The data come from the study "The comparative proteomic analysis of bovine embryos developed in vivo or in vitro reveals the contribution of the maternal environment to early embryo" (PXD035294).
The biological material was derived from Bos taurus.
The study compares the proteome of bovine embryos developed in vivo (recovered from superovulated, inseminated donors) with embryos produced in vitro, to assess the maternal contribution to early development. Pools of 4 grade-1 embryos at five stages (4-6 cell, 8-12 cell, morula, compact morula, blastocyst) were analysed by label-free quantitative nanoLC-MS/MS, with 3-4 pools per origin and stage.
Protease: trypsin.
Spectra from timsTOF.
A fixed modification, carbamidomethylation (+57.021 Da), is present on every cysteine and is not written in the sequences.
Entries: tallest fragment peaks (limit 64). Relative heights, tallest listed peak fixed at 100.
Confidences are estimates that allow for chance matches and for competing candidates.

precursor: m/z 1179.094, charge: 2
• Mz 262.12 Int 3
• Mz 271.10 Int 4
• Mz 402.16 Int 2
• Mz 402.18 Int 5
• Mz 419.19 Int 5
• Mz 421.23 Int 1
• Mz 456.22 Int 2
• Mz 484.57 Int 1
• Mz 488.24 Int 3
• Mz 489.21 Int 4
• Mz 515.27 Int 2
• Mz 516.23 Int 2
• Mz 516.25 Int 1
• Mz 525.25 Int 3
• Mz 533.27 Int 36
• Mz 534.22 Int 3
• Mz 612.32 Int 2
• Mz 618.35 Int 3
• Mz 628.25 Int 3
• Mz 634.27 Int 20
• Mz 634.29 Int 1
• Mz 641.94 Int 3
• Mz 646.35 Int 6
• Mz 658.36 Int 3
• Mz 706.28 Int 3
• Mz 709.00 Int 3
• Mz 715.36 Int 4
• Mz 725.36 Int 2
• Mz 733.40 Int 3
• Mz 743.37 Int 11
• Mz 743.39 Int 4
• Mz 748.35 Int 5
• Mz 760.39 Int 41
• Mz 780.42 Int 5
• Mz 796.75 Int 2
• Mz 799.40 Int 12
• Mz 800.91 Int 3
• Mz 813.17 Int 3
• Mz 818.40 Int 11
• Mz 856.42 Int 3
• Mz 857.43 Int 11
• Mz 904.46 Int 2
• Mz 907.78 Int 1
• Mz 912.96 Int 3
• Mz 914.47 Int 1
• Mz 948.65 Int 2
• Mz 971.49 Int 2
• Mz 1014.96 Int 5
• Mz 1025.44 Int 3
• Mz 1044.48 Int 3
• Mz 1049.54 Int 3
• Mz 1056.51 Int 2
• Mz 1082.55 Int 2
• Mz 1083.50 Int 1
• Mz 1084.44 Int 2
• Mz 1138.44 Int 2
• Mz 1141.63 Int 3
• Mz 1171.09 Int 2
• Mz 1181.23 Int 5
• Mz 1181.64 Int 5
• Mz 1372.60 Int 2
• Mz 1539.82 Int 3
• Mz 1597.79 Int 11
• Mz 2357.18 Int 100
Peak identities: 419.19 y3 +EDR | 634.29 y6 +GAS | 818.40 y8 +AI | 1597.79 y15 | 799.40 y15++ | 856.42 y16++ +N | 912.96 y17++ +I | 262.12 b2 +NF | 533.27 b5 +SAI | 646.35 b6 +I | 760.39 b7 +N | 857.43 b8 +P | 1082.55 b10 +PQ | 1539.82 b14 | 402.16 y3-NH3 | 914.47 y9-NH3 | 904.46 y17-NH3++ | 402.18 b4-H2O | 515.27 b5-H2O | 516.25 b5-NH3 | 743.37 b7-NH3 | 2357.18 p
Top candidate: NFSAIINPPQACILAIGASEDR
Probability: 0.90
Modifications: only the fixed ones; Molecular formula: C102H165N29O33S; Share of listed intensity explained: 66%; From protein: Dihydrolipoyllysine-residue acetyltransferase component of pyruvate dehydrogenase complex (DLAT, P11180); Location: 575-596; Protein's organism: Bos taurus; Observed mass: 2356.173 Da; Order not fixed by the main ion series: N1-F2, S3-I5, P9-Q10, A11-L14, A15-I16, G17-S19, E20-R22